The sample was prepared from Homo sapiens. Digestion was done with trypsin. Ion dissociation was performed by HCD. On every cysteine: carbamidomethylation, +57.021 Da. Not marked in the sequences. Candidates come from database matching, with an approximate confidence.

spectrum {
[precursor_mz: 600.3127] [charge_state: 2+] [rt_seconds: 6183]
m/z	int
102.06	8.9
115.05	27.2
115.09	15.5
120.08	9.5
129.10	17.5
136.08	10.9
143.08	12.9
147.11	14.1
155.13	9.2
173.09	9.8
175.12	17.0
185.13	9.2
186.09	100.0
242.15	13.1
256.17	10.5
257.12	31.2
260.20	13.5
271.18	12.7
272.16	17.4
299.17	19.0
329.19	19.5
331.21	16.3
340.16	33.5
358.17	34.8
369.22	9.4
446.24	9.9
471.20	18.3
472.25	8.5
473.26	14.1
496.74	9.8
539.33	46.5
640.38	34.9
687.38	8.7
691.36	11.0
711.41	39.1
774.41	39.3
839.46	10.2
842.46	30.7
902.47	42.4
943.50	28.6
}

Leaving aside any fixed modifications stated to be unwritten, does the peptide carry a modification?
Yes, the following: carbamylation on the N-terminus.

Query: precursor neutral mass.
1198.611 Da, which is the difference m/z − 1.00728 multiplied by 2.

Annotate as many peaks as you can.
175.12 [y1+], 329.19 [y3+], 539.33 [y5+], 640.38 [y6+], 711.41 [y7+], 842.46 [y8+], 943.50 [y9+], 472.25 [y9++], 115.05 [b1+], 186.09 [b2+], 257.12 [b3+], 358.17 [b4+], 340.16 [b4-H2O+], 471.20 [b5-H2O+], 115.09 [int AA-CO], 143.08 [int AA], 173.09 [int AT]

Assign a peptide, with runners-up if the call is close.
{"(+43.01)-AAATMATPLPGR": "high"}

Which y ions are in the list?
y1, y3, y5, y6, y7, y8 and y9.

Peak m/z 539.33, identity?
m/z 539.33, ion y5+, the last 5 residues (PLPGR), charge 1+.

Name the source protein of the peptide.
Lamin-B2 (LMNB2, Q03252), residues 17 to 28.